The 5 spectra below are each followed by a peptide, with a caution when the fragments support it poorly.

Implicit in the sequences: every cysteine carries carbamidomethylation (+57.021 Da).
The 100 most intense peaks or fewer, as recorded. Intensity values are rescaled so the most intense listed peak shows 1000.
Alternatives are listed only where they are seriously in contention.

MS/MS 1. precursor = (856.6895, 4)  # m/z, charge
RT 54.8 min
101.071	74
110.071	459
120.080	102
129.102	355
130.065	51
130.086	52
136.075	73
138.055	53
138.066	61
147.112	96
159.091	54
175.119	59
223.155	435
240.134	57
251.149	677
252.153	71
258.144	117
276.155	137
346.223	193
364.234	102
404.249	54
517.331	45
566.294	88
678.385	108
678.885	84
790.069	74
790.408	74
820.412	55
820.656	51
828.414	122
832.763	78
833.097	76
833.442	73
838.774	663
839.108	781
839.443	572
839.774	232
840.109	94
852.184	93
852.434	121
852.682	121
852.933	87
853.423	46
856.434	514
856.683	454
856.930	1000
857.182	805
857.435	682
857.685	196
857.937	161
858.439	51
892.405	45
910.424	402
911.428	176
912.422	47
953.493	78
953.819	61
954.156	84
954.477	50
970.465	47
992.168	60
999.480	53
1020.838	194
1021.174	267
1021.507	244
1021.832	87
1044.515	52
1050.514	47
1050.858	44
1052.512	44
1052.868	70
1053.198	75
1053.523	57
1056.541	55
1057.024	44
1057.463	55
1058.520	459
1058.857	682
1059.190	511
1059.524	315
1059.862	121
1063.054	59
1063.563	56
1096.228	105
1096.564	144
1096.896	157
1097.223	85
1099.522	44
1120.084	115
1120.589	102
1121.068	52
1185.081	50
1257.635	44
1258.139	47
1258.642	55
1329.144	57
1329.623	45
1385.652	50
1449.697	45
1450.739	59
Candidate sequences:
#1 HLLSDQTDPFNRSPLTMDQIRPNTELKEK	strong
PTMs: none; Formula: C147H239N43O49S; Precursor neutral mass: 3422.729 Da
Fragment assignments:
101.071,immonium Q
110.071,immonium H
120.080,immonium F
129.102,y1-18
130.086,y1-17
147.112,y1
223.155,a2
251.149,b2
252.153,b2 13C
258.144,y2-18
276.155,y2
346.223,b3-18
364.234,b3
404.249,y3
517.331,y4
566.294,b5
678.385,y11^2
678.885,y11^2 13C
838.774,y21^3
839.108,y21^3 13C
839.443,y21^3 13C2
839.774,y21^3 13C3
852.184,precursor-18^4
852.434,precursor-17^4
852.682,precursor-17^4 13C
852.933,precursor-17^4 13C2
856.683,precursor^4
856.930,precursor^4 13C
857.182,precursor^4 13C2
857.435,precursor^4 13C3
892.405,b8-18
910.424,b8
911.428,b8 13C
953.493,y24^3
953.819,y24^3 13C
954.156,y24^3 13C2
1020.838,y26^3
1021.174,y26^3 13C
1021.507,y26^3 13C2
1096.228,y28^3
1096.564,y28^3 13C
1096.896,y28^3 13C2
1097.223,y28^3 13C3

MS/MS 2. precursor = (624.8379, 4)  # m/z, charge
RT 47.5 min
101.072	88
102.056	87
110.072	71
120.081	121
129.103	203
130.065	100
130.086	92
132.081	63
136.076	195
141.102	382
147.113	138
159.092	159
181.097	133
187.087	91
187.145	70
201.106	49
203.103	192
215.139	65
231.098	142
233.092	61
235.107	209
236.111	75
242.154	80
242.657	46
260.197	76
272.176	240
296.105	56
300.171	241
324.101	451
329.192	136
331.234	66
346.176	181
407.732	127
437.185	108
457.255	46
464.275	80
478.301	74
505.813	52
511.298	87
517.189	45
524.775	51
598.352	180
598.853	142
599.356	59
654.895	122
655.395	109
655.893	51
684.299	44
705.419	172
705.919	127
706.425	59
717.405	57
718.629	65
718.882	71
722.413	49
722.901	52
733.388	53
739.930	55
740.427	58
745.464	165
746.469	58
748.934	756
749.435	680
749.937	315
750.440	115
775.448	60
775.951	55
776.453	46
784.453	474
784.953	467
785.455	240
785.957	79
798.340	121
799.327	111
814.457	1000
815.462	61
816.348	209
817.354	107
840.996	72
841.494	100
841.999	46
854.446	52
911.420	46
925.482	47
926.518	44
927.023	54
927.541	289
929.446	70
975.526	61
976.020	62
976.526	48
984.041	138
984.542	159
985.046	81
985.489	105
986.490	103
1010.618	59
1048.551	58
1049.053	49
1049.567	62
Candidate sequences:
#1 IWTEDGNLASTLGQHKGPIFALK	moderate
#2 IWTEN[Deamidated]GNLASTLGQHKGPIFALK	very weak
Precursor neutral mass: 2495.322 Da
Fragment assignments for the leading candidate:
101.072,immonium Q
102.056,immonium E
110.072,immonium H
120.081,immonium F
129.103,y1-18
130.086,y1-17
147.113,y1
159.092,immonium W
187.145,TL-28 internal
203.103,TE-28 internal
215.139,TL internal
231.098,TE internal
260.197,y2
272.176,a2
300.171,b2
331.234,y3
478.301,y4
505.813,y9^2
598.352,y11^2
598.853,y11^2 13C
599.356,y11^2 13C2
654.895,y12^2
655.395,y12^2 13C
655.893,y12^2 13C2
684.299,b6-18
705.419,y13^2
705.919,y13^2 13C
706.425,y13^2 13C2
739.930,y14-18^2
740.427,y14-17^2
745.464,y7
746.469,y7 13C
748.934,y14^2
749.435,y14^2 13C
749.937,y14^2 13C2
750.440,y14^2 13C3
775.448,y15-18^2
775.951,y15-18^2 13C
776.453,y15-18^2 13C2
784.453,y15^2
784.953,y15^2 13C
785.455,y15^2 13C2
785.957,y15^2 13C3
798.340,b7-18
799.327,b7-17
816.348,b7
817.354,b7 13C
840.996,y16^2
841.494,y16^2 13C
841.999,y16^2 13C2
911.420,b8-18
926.518,y18^2
927.023,y18^2 13C
929.446,b8
975.526,y19-17^2
976.020,y19-17^2 13C
976.526,y19-17^2 13C2
984.041,y19^2
984.542,y19^2 13C
985.046,y19^2 13C2
1010.618,y9
1048.551,y20^2
1049.053,y20^2 13C

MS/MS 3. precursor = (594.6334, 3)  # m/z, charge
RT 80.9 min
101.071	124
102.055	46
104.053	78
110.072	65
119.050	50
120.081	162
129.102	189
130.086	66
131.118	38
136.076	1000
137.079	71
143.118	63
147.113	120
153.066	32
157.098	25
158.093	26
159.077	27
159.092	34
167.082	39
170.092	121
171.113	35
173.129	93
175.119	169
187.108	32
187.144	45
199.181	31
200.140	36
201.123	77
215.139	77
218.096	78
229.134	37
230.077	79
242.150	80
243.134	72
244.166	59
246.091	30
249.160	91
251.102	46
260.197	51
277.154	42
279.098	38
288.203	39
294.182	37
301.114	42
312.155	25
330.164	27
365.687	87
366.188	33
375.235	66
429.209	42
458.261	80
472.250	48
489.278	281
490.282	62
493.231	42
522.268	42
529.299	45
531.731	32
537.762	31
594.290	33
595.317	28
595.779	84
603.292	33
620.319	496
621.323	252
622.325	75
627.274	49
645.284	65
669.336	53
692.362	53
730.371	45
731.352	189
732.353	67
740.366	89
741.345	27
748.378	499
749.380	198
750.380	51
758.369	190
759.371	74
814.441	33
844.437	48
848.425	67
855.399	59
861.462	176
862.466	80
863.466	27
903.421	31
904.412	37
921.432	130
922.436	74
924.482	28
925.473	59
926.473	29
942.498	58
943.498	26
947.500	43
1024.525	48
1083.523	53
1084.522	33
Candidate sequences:
#1 ENAKN[Deamidated]SLYLQMNSLR	strong
#2 EN[Deamidated]AKNSLYLQMNSLR	very weak
PTMs: deamidation on N5; Formula: C75H124N22O26S; Precursor neutral mass: 1780.878 Da
Fragment assignments for the leading candidate:
101.071,immonium Q
102.055,a1
104.053,immonium M
136.076,immonium Y
137.079,immonium Y 13C
158.093,y1-17
173.129,SL-28 internal
175.119,y1
200.140,AK internal
201.123,SL internal
218.096,MN-28 internal
242.150,LQ internal
246.091,MN internal
249.160,LY-28 internal
277.154,LY internal
288.203,y2
365.687,y6-18^2
366.188,y6-18^2 13C
375.235,y3
429.209,NAKN[Deamidated] internal
472.250,y4-17
489.278,y4
490.282,y4 13C
603.292,y5-17
620.319,y5
621.323,y5 13C
622.325,y5 13C2
627.274,b6-18
645.284,b6
730.371,y6-18
731.352,y6-17
732.353,y6-17 13C
741.345,b7-17
748.378,y6
749.380,y6 13C
750.380,y6 13C2
758.369,b7
759.371,b7 13C
844.437,y7-17
861.462,y7
862.466,y7 13C
863.466,y7 13C2
903.421,b8-18
904.412,b8-17
921.432,b8
922.436,b8 13C
1024.525,y8

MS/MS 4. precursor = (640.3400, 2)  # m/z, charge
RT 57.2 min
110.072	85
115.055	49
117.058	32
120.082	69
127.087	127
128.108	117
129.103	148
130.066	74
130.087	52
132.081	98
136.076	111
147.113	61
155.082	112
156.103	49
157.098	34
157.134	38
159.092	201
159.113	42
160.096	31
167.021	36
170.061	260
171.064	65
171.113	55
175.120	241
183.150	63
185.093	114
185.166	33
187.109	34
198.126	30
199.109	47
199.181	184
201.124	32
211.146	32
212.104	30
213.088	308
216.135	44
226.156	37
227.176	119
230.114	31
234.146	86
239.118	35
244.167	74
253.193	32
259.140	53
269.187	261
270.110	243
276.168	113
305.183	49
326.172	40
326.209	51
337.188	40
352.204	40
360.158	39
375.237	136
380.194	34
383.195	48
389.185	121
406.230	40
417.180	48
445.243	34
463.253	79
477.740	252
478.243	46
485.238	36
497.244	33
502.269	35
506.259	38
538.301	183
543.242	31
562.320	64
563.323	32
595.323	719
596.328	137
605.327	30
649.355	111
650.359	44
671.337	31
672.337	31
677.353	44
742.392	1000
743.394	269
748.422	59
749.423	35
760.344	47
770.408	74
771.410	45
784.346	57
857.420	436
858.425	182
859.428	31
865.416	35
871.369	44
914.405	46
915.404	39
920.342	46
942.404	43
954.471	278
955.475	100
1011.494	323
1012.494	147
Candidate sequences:
#1 [Acetyl]-ILGPDFGYVTR	weak
#2 [Acetyl]-LLGPDFGYVTR	weak
Precursor neutral mass: 1278.665 Da
Fragment assignments for the leading candidate:
120.082,immonium F
127.087,GP-28 internal
128.108,a1
136.076,immonium Y
155.082,GP internal
156.103,b1
171.113,LG internal
175.120,y1
185.093,PD-28 internal
201.124,VT internal
213.088,PD internal
259.140,y2-17
269.187,b2
270.110,GPD internal
276.168,y2
326.209,b3
360.158,PDF internal
375.237,y3
383.195,LGPD internal
417.180,GPDF internal
477.740,y8^2
478.243,y8^2 13C
497.244,y9-18^2
538.301,y4
595.323,y5
596.328,y5 13C
857.420,y7
858.425,y7 13C
859.428,y7 13C2
954.471,y8
955.475,y8 13C
1011.494,y9
1012.494,y9 13C

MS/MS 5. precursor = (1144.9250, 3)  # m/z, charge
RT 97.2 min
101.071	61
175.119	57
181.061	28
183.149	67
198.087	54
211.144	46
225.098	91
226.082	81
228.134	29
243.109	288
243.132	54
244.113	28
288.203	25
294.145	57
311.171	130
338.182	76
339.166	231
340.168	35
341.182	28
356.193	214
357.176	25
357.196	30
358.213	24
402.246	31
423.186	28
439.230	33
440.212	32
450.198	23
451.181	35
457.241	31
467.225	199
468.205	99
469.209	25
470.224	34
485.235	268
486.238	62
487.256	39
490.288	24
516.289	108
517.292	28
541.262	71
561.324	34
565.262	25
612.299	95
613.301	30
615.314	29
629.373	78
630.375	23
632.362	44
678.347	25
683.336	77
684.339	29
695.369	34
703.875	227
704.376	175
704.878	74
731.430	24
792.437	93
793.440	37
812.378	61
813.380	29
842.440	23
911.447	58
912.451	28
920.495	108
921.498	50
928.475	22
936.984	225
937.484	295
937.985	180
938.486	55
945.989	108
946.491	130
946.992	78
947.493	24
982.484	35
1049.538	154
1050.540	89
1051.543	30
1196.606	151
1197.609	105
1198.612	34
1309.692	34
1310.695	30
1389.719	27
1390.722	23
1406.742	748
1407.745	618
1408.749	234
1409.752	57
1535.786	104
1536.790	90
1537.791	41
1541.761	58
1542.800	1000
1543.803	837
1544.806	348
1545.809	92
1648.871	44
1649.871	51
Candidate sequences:
#1 WTLLQEQGTKTVRQNLEPLFEQYINNLR picked at isotope +1	very weak
#2 WTLLQ[Deamidated]EQGTKTVRQNLEPLFEQYINNLR	very weak
#3 WTLLQEQ[Deamidated]GTKTVRQNLEPLFEQYINNLR	very weak
#4 WTLLQEQGTKTVRQN[Deamidated]LEPLFEQYINNLR	very weak
Precursor neutral mass: 3431.753 Da (M+1 peak)
Fragment assignments for the leading candidate:
101.071,immonium Q
175.119,y1
288.203,y2
339.166,NLE-18 internal
340.168,NLE-18 internal 13C
356.193,QNL internal
357.176,NLE internal
357.196,QNL internal 13C
358.213,PLF internal
402.246,y3
485.235,QNLE internal
486.238,QNLE internal 13C
487.256,EPLF internal
516.289,y4
517.292,y4 13C
615.314,PLFEQ internal
629.373,y5
630.375,y5 13C
703.875,y11^2
704.376,y11^2 13C
704.878,y11^2 13C2
792.437,y6
793.440,y6 13C
920.495,y7
921.498,y7 13C
936.984,y15-18^2
937.484,y15-17^2
937.985,y15-17^2 13C
938.486,y15-17^2 13C2
945.989,y15^2
946.491,y15^2 13C
946.992,y15^2 13C2
947.493,y15^2 13C3
1049.538,y8
1050.540,y8 13C
1051.543,y8 13C2
1196.606,y9
1197.609,y9 13C
1198.612,y9 13C2
1309.692,y10
1310.695,y10 13C
1389.719,y11-17
1390.722,y11-17 13C
1406.742,y11
1407.745,y11 13C
1408.749,y11 13C2
1409.752,y11 13C3
1535.786,y12
1536.790,y12 13C
1537.791,y12 13C2
1648.871,y13
1649.871,y13 13C

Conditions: Sample origin: Homo sapiens. The peptides come from proteins digested with trypsin. Ion dissociation was performed by HCD.